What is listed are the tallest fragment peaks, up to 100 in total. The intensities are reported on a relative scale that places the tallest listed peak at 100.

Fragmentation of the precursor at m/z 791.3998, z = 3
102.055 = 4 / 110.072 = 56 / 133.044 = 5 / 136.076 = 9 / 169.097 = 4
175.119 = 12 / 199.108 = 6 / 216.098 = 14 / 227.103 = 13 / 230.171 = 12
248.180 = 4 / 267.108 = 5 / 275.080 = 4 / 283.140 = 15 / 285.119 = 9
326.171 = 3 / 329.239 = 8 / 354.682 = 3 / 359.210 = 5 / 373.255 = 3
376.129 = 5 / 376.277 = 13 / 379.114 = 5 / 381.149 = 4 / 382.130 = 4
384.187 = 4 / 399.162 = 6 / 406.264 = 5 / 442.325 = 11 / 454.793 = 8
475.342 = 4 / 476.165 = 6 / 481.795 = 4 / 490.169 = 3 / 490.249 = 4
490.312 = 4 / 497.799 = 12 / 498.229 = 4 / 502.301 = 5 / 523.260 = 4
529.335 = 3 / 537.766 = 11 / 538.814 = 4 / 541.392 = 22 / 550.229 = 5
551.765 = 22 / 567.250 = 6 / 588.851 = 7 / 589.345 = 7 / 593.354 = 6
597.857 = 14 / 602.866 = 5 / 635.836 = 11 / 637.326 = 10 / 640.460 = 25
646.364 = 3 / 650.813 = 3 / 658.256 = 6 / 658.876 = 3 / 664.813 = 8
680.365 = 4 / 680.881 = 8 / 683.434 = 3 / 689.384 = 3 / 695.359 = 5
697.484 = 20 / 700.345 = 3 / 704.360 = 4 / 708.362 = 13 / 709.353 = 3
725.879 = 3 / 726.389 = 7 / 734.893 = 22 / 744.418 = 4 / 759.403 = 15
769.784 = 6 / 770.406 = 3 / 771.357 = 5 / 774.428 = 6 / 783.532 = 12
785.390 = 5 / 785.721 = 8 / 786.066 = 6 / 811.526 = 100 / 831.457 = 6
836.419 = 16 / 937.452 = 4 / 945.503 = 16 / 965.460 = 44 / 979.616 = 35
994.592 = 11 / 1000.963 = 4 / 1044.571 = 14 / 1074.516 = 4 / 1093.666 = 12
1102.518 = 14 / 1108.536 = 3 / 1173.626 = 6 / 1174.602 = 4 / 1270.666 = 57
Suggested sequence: (tmt)-EMFAQEHPEVNSLEEVVR
Estimated probability: 99%
Mods: a TMT 6/10/11-plex tag on the N-terminus; Theoretical neutral mass: 2371.1681 Da; Error: +4.0 ppm; Bond coverage: 15 of 17; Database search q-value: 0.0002; Stretches of unproven order: L13-E14
Peak annotations: 1270.666 y11, 110.072 imm. H, 965.460 b6, 551.765 b7(2+), 836.419 b5, 945.503 y8, 1102.518 b7, 1044.571 y9, 708.362 b4, 175.119 y1, 230.171 tag ion, 635.836 y11(2+), 637.326 b3, 785.721 precursor-NH3(3+), 664.813 b9(2+), 1173.626 y10, 831.457 y7, 695.359 y12-H2O(2+), 785.390 precursor-H2O(3+), 502.301 y4, 359.210 b1, 771.357 b11(2+), 680.365 a4, 704.360 y12(2+), 490.249 b2, 102.055 imm. E, 744.418 y6, 373.255 y3, 326.171 int PEV

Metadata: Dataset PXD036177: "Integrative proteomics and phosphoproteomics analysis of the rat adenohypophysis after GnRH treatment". Material from Rattus norvegicus was analysed. Sample conditions: material: adenohypophysis; multiplexed conditions: negative control and GnRH (gonadorelin) treated. Proteolysis: trypsin. Run on Q Exactive HF, fragmented with HCD.